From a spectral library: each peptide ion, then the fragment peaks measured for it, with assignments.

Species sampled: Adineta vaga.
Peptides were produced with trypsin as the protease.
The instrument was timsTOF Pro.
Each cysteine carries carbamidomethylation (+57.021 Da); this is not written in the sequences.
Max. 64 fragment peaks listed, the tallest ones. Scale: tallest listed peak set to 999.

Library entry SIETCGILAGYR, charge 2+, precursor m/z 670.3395
218.061 61 internal CG
303.147 61
312.152 59 b3-18
316.133 61
330.166 90 b3
338.185 57 y2
344.187 89
368.123 72
395.204 197 y3
430.137 104
455.230 74 y8^2+
466.244 584 y4
467.242 97
497.167 185
497.252 82
510.749 85
538.751 343
543.229 144
546.250 68
555.244 78
561.234 66
562.306 101
573.232 59 b5-18
579.326 675 y5
609.307 83
617.319 59
617.820 101 y11-18^2+
620.272 61
626.321 161
630.257 81 b6-18
638.838 63
644.293 55
647.791 54
648.346 56
648.844 133
651.344 62
661.806 127
662.852 83
663.318 106
673.338 58
674.310 57
678.342 178
681.287 73
692.410 233 y6
733.353 115
733.383 161
749.431 999 y7
824.404 69
829.431 64
847.471 65
864.425 210
865.415 54
909.463 553 y8
979.452 145
1010.507 745 y9
1015.518 103
1076.504 263
1077.522 94
1083.513 60
1090.520 65
1123.530 63
1128.591 107
1139.552 530 y10
1205.551 55
Chance of being right: 99%

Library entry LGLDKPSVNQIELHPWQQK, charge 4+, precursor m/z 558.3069
275.173 72 y2
345.214 176
381.878 73
385.221 79 y3-18
386.202 73 y3-17
403.233 95 y3
405.229 82
412.202 91 internal PWQ
412.716 77
415.231 104
415.248 73
417.252 95
481.247 74
493.279 154 internal IELH
498.301 78
510.270 152
533.274 171 y8^2+
568.633 72 y14^3+
589.313 112 y4
590.316 158
597.373 122
611.338 115 y15^3+
611.354 73
616.342 112
624.353 80
631.331 113
639.355 101
645.337 111 y10-17^2+
654.350 102
655.364 92
669.333 128 y5-17
669.394 140
686.363 999 y5
697.389 81
698.422 91
700.708 88
706.377 90 y18^3+
707.365 76
711.364 145
726.414 494
753.359 242
760.905 88
768.392 123
776.396 74
804.419 108
805.414 194
811.431 92
811.508 106
823.423 177 y6
833.490 345
839.498 217
844.441 225
852.447 141 y14^2+
852.949 236 y14^2+ iso1
866.442 178
881.478 123
904.469 123
936.501 159 y7
939.495 99
967.488 98
968.498 163
1018.542 125
1019.530 88
1065.550 256 y8
Chance of being right: 99%

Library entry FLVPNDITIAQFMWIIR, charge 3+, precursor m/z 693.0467
233.165 70 a2
261.159 272 b2
272.123 58
313.159 61
327.130 245 internal PND
360.231 73 b3
361.168 58
381.179 62
386.170 86
401.289 187 y3
402.282 68
412.220 199
440.215 333 internal PNDI
440.232 69
488.262 91
488.777 62
498.284 99
523.253 277
529.251 191
541.262 273 internal PNDIT
541.288 62
543.305 97
554.299 60 b5-17
570.364 60
574.356 83
577.251 91
579.317 65
587.368 650 y4
623.321 105
626.359 84
636.335 228
641.334 85
654.322 184
654.344 68 internal PNDITI
676.326 98
678.387 60
680.340 134
686.351 161 b6
688.024 66
704.809 60
707.350 79
718.407 959 y5
725.375 121
743.380 63
773.428 76
799.437 89 b7
822.383 64
850.508 72
853.442 127
862.400 193
865.449 62
865.477 999 y6
882.474 168 b8-18
884.473 95
885.502 64
900.479 273 b8
910.528 66
976.528 134
993.535 350 y7
1013.563 86 b9
1014.586 69
1064.568 229 y8
1065.578 430
1278.704 79 y10
Chance of being right: 99%